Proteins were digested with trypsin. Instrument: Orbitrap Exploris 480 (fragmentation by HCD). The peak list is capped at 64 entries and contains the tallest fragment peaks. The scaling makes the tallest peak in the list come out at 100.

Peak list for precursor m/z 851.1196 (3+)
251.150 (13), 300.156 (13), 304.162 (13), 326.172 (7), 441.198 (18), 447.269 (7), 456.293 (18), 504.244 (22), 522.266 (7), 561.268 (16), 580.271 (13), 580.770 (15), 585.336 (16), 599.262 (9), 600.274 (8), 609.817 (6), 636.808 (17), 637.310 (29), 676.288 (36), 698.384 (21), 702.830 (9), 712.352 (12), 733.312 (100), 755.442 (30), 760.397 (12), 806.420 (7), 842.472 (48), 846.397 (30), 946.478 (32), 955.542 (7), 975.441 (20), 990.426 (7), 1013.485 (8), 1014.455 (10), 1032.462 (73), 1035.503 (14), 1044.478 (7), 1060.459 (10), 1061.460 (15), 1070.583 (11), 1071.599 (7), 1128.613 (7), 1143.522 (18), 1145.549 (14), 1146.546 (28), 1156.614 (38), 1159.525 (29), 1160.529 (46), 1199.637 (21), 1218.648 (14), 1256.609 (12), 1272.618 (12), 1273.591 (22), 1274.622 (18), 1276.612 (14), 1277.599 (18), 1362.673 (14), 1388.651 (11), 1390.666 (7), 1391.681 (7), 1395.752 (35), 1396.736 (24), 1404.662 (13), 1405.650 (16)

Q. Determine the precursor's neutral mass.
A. (m/z − 1.00728) × 3 = 2550.337 Da.

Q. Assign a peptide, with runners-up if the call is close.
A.
1. IHPVPSEWPLPVEDLSGLEPIAR	almost certain

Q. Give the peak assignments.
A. 251.150 b2 | 300.156 int. GLE | 326.172 int. PVE | 441.198 int. PVED | 447.269 b4 | 456.293 y4 | 522.266 b9++ | 585.336 y5 | 698.384 y13++ | 755.442 y7 | 760.397 b7 | 842.472 y8 | 946.478 b8 | 1070.583 y10 | 1128.613 a10 | 1156.614 b10 | 1199.637 y11 | 1395.752 y13
Further peaks fit a co-eluting peptide: LFNADPDTDAVIMIGEIGGDAEER (3+), giving 304.162 y2 | 504.244 y4 | 561.268 b5 | 676.288 y6 | 733.312 y7 | 846.397 y8 | 975.441 y9 | 1032.462 y10 | 1060.459 b10 | 1145.549 y11 | 1159.525 b11 | 1272.618 b12